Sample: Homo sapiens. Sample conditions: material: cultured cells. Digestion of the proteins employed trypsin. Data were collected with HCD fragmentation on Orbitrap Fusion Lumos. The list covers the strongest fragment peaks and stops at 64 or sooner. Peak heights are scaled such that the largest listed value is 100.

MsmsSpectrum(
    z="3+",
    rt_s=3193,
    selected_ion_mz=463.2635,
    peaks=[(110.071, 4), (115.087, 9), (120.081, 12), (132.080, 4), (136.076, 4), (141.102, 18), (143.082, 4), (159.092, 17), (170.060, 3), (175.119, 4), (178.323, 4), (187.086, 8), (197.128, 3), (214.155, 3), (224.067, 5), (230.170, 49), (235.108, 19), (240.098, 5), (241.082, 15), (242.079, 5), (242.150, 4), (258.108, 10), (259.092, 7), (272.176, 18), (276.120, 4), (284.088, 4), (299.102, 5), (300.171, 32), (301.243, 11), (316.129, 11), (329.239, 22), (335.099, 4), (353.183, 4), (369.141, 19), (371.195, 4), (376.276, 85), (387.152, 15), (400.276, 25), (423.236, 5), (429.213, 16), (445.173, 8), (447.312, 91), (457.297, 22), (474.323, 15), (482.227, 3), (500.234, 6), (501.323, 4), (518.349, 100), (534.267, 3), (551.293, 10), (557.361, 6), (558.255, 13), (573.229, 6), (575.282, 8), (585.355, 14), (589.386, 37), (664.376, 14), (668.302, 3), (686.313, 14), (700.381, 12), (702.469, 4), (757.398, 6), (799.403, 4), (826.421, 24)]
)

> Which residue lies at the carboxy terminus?
Lysine (K).

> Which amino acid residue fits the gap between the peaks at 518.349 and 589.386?
Peak-to-peak difference 71.037; matches alanine (A), residue mass 71.037.

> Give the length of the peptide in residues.
10 residues long.

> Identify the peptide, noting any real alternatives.
  LWEEQLAAAK[+229.1629] | firm, 99%

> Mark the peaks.
  115.087 int(AA-CO)
  143.082 int(AA)
  159.092 immonium W
  214.155 int(QL-CO)
  230.170 whole tag
  240.098 int(EQ-H2O)
  241.082 int(EE-H2O)
  242.150 int(QL)
  258.108 int(EQ)
  259.092 int(EE)
  272.176 a2
  300.171 b2
  316.129 int(WE)
  353.183 int(EQL-H2O)
  369.141 int(EEQ-H2O)
  371.195 int(EQL)
  376.276 y1
  387.152 int(EEQ)
  429.213 b3
  445.173 int(WEE)
  447.312 y2
  500.234 int(EEQL)
  501.323 y3-NH3
  518.349 y3
  558.255 b4
  573.229 int(WEEQ)
  589.386 y4
  668.302 b5-H2O
  686.313 b5
  702.469 y5
  799.403 b6

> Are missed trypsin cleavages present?
Missed sites: 0.

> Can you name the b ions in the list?
b2, b3, b4, b5 and b6.

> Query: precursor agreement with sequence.
Calculated m/z: 463.2643; error: -1.7 ppm.

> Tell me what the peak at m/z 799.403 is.
The ion observed at m/z 799.403 is b6. It represents the first 6 residues (LWEEQL), charge 1+.